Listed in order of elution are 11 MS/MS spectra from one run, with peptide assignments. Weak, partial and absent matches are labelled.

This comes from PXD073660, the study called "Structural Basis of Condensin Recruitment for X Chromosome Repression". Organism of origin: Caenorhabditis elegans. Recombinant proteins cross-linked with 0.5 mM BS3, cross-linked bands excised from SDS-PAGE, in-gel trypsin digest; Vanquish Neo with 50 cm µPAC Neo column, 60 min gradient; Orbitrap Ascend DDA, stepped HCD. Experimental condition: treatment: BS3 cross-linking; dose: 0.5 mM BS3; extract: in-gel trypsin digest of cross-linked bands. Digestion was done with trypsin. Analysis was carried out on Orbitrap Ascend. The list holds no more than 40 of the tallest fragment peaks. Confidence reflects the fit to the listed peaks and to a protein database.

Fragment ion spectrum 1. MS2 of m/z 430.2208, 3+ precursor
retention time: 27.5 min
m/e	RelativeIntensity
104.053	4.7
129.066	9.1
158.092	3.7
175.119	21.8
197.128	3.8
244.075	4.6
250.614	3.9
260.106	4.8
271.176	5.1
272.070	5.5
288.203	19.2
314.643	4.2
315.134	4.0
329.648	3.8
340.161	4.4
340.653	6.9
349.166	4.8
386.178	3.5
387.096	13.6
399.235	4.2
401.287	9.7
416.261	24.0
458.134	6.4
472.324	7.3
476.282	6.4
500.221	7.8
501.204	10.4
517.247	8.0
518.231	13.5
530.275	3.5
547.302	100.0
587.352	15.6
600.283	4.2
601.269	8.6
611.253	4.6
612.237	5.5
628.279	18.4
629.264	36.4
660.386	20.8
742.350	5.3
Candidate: DRNNQ[+0.9840]IMQLR (fair); DRNN[+0.9840]QIMQLR (speculative)
Peak annotations (top candidate): y4 at 547.302; b5 at 629.264; y3 at 416.261; y1 at 175.119; y5 at 660.386; y2 at 288.203; a5 at 601.269; b4 at 500.221; b5-NH3 at 612.237; b6 at 742.350; y2-NH3 at 271.176; internal-MQ at 260.106; imm(M) at 104.053; b5-H2O at 611.253; y3-NH3 at 399.235; b5++ at 315.134; b4++ at 250.614; y1-NH3 at 158.092; b3 at 386.178; y4-NH3 at 530.275

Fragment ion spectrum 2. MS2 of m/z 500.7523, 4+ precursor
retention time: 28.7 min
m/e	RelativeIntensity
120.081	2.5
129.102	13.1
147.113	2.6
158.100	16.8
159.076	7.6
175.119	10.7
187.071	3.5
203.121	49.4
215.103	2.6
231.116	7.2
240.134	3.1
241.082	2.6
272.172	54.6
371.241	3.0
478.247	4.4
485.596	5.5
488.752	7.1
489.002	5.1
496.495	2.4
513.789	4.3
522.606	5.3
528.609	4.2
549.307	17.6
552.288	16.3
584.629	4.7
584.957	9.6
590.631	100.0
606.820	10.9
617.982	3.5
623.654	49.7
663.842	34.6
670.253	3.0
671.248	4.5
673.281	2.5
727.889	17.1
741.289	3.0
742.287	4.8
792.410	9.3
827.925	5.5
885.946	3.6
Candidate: MVDAEKNDANIRE[+14.0157]EPVR (speculative); MVDAEKNDANIREE[+14.0157]PVR (speculative); MVDAEKNDANIR[+14.0157]EEPVR (speculative)
Peak annotations (top candidate): y15+++ at 590.631; y16+++ at 623.654; a2 at 203.121; y11++ at 663.842; y9++ at 549.307; y12++ at 727.889; y14+++ at 552.288; y10++ at 606.820; y1 at 175.119; y13++ at 792.410; internal-DA-CO at 159.076; b2 at 231.116; y14++ at 827.925; y12+++ at 485.596; y8++ at 513.789; y13+++ at 528.609; internal-DA at 187.071; y3 at 371.241; internal-VD at 215.103; prec-NH3++++ at 496.495

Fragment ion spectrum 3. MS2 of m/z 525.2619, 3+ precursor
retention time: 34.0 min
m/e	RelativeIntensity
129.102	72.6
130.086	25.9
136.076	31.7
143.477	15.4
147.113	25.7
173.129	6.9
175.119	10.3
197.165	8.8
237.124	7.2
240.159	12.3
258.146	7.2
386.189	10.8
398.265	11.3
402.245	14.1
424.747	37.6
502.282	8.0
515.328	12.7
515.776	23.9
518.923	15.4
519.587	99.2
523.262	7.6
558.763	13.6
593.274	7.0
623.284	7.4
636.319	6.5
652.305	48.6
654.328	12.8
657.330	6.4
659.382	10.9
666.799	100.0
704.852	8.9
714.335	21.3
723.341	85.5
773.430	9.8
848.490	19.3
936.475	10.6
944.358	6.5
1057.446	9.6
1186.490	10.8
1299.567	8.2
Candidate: KLSELEH[+57.0215]MC[+57.0215]LEK (tentative); KLSELE[+57.0215]HMC[+57.0215]LEK (speculative); KLSELEHM[+57.0215]C[+57.0215]LEK (speculative)
Peak annotations (top candidate): y10++ at 666.799; prec-NH3+++ at 519.587; y11++ at 723.341; y1-H2O at 129.102; y1-NH3 at 130.086; y1 at 147.113; b11++ at 714.335; y8++ at 558.763; y9++ at 623.284; y2-H2O at 258.146; b9++ at 593.274

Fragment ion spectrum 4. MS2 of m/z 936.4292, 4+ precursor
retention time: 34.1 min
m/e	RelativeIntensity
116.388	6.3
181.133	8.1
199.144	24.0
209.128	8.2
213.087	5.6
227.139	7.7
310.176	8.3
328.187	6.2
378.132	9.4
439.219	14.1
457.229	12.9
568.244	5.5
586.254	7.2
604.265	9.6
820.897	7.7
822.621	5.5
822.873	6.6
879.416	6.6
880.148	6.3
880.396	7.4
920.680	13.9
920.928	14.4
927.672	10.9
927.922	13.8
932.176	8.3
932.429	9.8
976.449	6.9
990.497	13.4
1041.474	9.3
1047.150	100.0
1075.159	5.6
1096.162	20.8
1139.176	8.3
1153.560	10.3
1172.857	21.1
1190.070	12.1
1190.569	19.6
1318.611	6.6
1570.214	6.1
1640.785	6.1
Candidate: [+42.0106]-ALTEM[+15.9949]PDYQAADERPNNQPTTSTYGTANTENRK (tentative)
Peak annotations: y28+++ at 1047.150; a2 at 199.144; y31+++ at 1172.857; y29+++ at 1096.162; y21++ isotope at 1190.569; b4-H2O at 439.219; y9 at 990.497; b4 at 457.229; y21++ at 1190.070; y10 at 1153.560; prec-NH3++++ isotope at 932.429; b5 at 604.265; internal-TEM[+15.9949] at 378.132; b3-H2O at 310.176; prec-NH3++++ at 932.176; y30+++ at 1139.176; b2 at 227.139; y15++ at 820.897; b5-H2O at 586.254; y26+++ at 976.449; y24+++ at 879.416; y24++ at 1318.611; b3 at 328.187; y15 at 1640.785; y28++ at 1570.214; internal-PD at 213.087

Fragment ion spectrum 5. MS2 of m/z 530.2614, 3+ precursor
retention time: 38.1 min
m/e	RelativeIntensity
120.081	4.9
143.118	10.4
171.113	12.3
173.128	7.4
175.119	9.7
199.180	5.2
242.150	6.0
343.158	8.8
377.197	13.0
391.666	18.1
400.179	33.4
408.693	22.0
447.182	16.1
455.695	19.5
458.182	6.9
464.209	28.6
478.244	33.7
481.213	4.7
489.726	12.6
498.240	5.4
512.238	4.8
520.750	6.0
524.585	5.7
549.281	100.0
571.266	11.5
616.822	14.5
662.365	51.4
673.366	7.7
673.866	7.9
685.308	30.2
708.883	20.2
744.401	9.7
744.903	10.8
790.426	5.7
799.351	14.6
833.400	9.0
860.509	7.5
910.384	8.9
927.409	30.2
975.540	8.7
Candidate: [+26.0157]-C[+57.0215]RDLNNQLATAMR (fair)
Peak annotations: y5 at 549.281; y6 at 662.365; y4 at 478.244; b6++ at 400.179; b5 at 685.308; b7 at 927.409; b7++ at 464.209; b7-NH3++ at 455.695; b6-NH3++ at 391.666; b6 at 799.351; y3 at 377.197; b4 at 571.266; y1 at 175.119; b7-NH3 at 910.384; b2 at 343.158; b3 at 458.182; b8++ at 520.750; internal-QL at 242.150; prec-NH3+++ at 524.585; y7 at 790.426; b8-NH3++ at 512.238

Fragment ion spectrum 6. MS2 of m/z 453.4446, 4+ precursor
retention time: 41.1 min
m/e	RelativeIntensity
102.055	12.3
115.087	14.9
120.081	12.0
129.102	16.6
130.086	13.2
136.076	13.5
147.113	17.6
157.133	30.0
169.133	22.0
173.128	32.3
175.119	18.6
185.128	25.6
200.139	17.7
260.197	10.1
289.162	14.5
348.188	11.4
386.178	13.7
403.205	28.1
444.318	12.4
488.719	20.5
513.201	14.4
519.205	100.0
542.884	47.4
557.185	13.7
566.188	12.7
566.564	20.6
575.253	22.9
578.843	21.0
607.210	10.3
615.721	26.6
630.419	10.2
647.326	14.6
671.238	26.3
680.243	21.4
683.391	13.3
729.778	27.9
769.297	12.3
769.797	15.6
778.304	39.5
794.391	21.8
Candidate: LAAPVEVEEMEGDNNR with a calcium ion in place of two protons (+37.947 Da) (unlocalised) (good)
Peak annotations: y13++ at 778.304; a2 at 157.133; y3 at 403.205; y12++ at 729.778; y10++ at 615.721; y11-H2O++ at 671.238; b2 at 185.128; y5 at 575.253; y11++ at 680.243; y1 at 175.119; y13-NH3++ at 769.797; y2 at 289.162; y3-NH3 at 386.178; y9-H2O++ at 557.185; y9++ at 566.188; y13-H2O++ at 769.297; imm(E) at 102.055; y10-NH3++ at 607.210

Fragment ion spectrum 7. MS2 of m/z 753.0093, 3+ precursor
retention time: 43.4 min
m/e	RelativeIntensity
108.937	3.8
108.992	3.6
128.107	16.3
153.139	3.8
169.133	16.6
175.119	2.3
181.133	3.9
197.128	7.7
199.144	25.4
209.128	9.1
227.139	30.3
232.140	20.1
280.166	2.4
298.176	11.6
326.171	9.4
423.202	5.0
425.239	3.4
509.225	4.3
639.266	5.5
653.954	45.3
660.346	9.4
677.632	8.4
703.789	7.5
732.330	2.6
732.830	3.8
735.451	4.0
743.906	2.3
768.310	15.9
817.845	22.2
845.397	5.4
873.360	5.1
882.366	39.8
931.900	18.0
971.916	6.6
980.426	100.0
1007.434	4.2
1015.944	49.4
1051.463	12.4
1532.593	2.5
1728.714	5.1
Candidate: [+42.0106]-LAAPVEVEEMEGDNNRNDGR (fair)
Peak annotations: y17++ at 980.426; y18++ at 1015.944; y17+++ at 653.954; y15++ at 882.366; b2 at 227.139; a2 at 199.144; y14++ at 817.845; y2 at 232.140; y16++ at 931.900; internal-PV-CO at 169.133; a1 at 128.107; y13++ at 768.310; y19++ at 1051.463; b3 at 298.176; internal-PVE at 326.171; b2-H2O at 209.128; y18+++ at 677.632; internal-PV at 197.128; y12++ at 703.789; y17-NH3++ at 971.916; y11++ at 639.266; y7 at 845.397; y15-H2O++ at 873.360; y7++ at 423.202; y9++ at 509.225; y18-NH3++ at 1007.434; internal-PVEV at 425.239; b3-H2O at 280.166; y1 at 175.119

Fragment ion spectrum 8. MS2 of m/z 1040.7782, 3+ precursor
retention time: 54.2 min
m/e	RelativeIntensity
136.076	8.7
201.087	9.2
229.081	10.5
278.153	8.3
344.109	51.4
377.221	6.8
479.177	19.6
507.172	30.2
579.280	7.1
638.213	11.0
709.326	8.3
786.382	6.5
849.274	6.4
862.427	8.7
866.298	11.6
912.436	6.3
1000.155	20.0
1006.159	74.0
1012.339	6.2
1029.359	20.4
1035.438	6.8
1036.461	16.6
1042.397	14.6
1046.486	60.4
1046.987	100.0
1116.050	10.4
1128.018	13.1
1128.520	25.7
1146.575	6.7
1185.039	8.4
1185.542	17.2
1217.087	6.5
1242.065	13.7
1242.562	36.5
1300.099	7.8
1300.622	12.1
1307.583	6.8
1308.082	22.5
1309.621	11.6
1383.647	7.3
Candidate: [+26.0157]-SDDYMNNYPGDRPADFTVNDEVSDVMK (speculative)
Peak annotations: y19++ isotope at 1046.987; y19++ at 1046.486; b3 at 344.109; y22++ isotope at 1242.562; b4 at 507.172; y20++ isotope at 1128.520; b8 at 1029.359; a4 at 479.177; y21++ isotope at 1185.542; y9 at 1036.461; y22++ at 1242.065; y20++ at 1128.018; b7 at 866.298; b5 at 638.213; b2 at 229.081; a2 at 201.087; imm(Y) at 136.076; y21++ at 1185.039; y2 at 278.153; y12 at 1383.647; y5 at 579.280; y3 at 377.221; y23++ at 1307.583; b7-NH3 at 849.274; b8-NH3 at 1012.339

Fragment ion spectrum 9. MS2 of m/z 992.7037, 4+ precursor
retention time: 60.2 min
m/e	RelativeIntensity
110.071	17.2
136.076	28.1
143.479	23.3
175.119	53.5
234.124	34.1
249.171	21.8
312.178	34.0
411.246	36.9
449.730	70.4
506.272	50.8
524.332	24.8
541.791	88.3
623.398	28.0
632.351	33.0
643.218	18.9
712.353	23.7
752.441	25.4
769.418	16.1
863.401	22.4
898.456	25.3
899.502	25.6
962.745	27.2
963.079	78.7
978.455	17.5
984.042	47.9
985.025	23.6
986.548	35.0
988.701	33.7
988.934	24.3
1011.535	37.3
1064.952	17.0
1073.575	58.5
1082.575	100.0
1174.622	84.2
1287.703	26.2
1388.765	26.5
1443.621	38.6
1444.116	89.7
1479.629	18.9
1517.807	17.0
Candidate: [+26.0157]-LHQNLHELAPEDADDC[+57.0215]QDC[+57.0215]YETLTSSFEVIVHR (good)
Bonds covered: 20 of 32
Peak annotations: b9 at 1082.575; y24++ isotope at 1444.116; b9++ at 541.791; y10 at 1174.622; y24+++ isotope at 963.079; b7++ at 449.730; y9 at 1073.575; y1 at 175.119; b8++ at 506.272; y24++ at 1443.621; b8 at 1011.535; y3 at 411.246; y8 at 986.548; y2 at 312.178; b5 at 632.351; imm(Y) at 136.076; y5 at 623.398; y24+++ at 962.745; y12 at 1388.765; y11 at 1287.703; y7 at 899.502; y6 at 752.441; b7 at 898.456; y4 at 524.332; b12++ at 712.353; a2 at 249.171; internal-PEDADD at 643.218; y16++ at 978.455; imm(H) at 110.071; y13 at 1517.807; b6 at 769.418

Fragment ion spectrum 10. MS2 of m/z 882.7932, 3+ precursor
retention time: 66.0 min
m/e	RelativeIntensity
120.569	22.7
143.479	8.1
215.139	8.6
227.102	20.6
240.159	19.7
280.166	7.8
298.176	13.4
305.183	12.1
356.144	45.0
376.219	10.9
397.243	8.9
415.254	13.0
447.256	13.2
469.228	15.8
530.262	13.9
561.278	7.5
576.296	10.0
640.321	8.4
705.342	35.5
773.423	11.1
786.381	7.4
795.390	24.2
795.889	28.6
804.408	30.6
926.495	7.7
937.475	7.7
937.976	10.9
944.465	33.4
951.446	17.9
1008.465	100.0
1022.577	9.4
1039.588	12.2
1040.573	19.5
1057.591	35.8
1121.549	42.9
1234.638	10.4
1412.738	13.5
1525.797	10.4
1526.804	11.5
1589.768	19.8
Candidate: RITTVLNMKPEEILGM[+15.9949]VEEAAGTK (good)
Bonds covered: 11 of 23
Peak annotations: y10 at 1008.465; internal-PEE at 356.144; y11 at 1121.549; y7 at 705.342; y10-CH4SO at 944.465; y8 at 804.408; y15++ isotope at 795.889; y15++ at 795.390; internal-PE at 227.102; y15 at 1589.768; y9 at 951.446; internal-PEEI at 469.228; y5 at 447.256; internal-ITTV at 415.254; y3 at 305.183; y4 at 376.219; y12 at 1234.638; y6 at 576.296; internal-IT at 215.139; y11++ at 561.278; y15-H2O++ at 786.381

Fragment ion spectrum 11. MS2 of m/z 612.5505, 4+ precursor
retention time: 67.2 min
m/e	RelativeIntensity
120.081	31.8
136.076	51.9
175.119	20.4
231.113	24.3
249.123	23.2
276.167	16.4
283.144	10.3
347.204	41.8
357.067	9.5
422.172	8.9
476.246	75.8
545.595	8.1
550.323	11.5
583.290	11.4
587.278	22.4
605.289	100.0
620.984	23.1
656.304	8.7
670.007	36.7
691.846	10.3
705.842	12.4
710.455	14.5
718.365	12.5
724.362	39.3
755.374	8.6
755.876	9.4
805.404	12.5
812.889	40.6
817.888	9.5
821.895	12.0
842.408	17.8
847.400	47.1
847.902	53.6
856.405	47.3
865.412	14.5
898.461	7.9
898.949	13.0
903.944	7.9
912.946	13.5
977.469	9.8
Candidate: EFYFLIHDILVVDSLEEATR with a calcium ion in place of two protons (+37.947 Da); the site is not settled (good)
Peak annotations: y5 at 605.289; y4 at 476.246; imm(Y) at 136.076; b14-H2O++ at 856.405; y3 at 347.204; b13-H2O++ at 812.889; y18+++ at 724.362; y17+++ at 670.007; imm(F) at 120.081; a2 at 249.123; y16+++ at 620.984; y5-H2O at 587.278; y1 at 175.119; y2 at 276.167; b14++ at 865.412; b15-H2O++ at 912.946; y7 at 805.404; b11-H2O++ at 705.842; b13++ at 821.895; y15+++ at 583.290; b16-H2O++ at 977.469; y14++ at 817.888; b12-H2O++ isotope at 755.876; b3-H2O at 422.172; b10-H2O++ at 656.304; b12-H2O++ at 755.374; y14+++ at 545.595